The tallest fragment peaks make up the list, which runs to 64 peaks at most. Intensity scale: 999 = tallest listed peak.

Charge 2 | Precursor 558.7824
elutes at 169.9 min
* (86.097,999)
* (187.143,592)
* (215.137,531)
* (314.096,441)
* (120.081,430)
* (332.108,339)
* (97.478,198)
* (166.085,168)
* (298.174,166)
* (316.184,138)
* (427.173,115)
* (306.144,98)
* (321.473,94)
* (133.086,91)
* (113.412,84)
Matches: {"TIEPEWDVK": "uncertain, 60%"}
Peak labels: 86.097 = imm. L/I; 187.143 = a2+; 215.137 = b2+; 316.184 = a3+

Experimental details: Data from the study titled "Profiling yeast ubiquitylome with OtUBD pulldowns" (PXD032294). The sample derives from Saccharomyces cerevisiae. Experimental condition: material: whole cell lysate, affinity pulldown eluate; medium: YPD; time: mid-exponential phase. For digestion, trypsin was used. Data acquired on Q Exactive.